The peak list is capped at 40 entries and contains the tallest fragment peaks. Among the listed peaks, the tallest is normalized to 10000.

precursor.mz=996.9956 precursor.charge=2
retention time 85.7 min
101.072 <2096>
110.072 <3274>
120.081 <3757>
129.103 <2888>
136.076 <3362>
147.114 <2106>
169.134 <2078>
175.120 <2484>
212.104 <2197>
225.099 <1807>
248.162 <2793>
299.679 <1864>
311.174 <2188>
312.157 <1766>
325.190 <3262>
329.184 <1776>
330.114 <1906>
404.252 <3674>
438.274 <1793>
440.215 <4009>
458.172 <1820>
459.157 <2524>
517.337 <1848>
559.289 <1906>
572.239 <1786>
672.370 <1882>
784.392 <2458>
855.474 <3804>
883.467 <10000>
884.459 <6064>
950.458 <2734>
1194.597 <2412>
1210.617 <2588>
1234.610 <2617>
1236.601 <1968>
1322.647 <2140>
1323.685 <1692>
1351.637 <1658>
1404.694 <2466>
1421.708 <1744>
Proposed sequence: QM(+15.99)AEIAVNAVLTVADM(+15.99)ER - uncertain, 60%
Measured neutral mass: 1991.977 Da
Identified fragments:
950.458  y8+
1234.610  y11+
459.157  b4-NH3+
175.120  y1+
1404.694  y13+
212.104  b2-CH4SO+
101.072  a1+
330.114  b3-NH3+
458.172  b4-H2O+
572.239  b5-NH3+

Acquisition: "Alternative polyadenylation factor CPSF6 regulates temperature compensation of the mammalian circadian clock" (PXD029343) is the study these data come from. The sample comes from Homo sapiens. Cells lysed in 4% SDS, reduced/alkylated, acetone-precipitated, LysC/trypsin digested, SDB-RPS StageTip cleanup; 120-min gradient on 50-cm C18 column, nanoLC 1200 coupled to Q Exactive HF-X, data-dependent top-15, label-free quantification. The sample: strain: U-2 OS; material: cells. Proteins were cut into peptides with trypsin. Fragmentation was carried out by HCD.